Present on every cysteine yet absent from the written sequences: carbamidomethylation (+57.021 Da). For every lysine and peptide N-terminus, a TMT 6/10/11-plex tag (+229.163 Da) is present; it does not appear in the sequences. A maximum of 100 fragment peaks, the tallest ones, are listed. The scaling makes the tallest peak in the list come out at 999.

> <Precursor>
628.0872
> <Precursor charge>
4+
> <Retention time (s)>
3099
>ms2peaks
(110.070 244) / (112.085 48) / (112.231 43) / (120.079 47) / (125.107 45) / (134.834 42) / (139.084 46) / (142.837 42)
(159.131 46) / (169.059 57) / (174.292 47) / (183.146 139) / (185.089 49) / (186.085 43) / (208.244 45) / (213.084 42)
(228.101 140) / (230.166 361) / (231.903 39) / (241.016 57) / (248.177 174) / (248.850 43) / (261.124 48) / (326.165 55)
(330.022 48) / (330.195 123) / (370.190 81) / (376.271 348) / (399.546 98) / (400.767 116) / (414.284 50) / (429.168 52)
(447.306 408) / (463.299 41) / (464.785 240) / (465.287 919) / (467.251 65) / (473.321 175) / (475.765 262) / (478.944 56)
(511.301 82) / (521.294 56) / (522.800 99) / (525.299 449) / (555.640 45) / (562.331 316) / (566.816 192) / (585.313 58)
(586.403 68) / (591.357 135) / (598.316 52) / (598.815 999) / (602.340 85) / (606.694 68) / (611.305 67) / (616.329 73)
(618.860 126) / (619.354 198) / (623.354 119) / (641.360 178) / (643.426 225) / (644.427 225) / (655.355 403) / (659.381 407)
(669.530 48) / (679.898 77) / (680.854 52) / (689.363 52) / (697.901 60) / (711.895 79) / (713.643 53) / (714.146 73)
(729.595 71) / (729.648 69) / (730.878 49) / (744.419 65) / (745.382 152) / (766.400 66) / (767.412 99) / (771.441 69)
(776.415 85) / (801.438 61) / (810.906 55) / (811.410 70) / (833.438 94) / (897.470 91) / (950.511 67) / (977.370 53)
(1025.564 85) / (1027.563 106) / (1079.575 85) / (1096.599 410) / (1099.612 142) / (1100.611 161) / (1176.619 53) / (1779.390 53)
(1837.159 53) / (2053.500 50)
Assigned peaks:
110.070 Imm-H
112.085 Imm-R-17
186.085 GGA internal
230.166 whole tag
330.195 y4^2
376.271 y1
399.546 b8^3
447.306 y2
467.251 b6-17^2
475.765 b6^2
525.299 b7^2
562.331 y3
598.815 b8^2
619.354 b3-18
655.355 b9^2
659.381 y4
711.895 b10^2
730.878 y12^2
766.400 b4
767.412 b11-18^2
776.415 b11^2
833.438 b13^2
Proposed sequence: NRHEIAVM(ox)LLEGGANPDAK
Probability correct: 99%
Mods: oxidation on M8
Intensity explained: 41%
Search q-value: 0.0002
Residues the ladder does not order: N1-E4, I5-A6, A14-N15

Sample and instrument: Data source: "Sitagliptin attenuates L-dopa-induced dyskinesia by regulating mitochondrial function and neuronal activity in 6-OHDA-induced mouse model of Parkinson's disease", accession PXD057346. This one is from Mus musculus. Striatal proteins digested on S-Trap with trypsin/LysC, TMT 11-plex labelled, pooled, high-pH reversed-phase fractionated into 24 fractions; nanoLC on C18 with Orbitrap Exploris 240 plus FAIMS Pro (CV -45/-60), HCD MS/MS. Recorded for this sample: run type: fraction series; material: striatum; mixed conditions: vehicle + L-dopa and sitagliptin + L-dopa; fraction: fraction 07. The proteins underwent trypsin digestion. Tandem mass spectra were obtained on Orbitrap Exploris 240 by means of HCD fragmentation.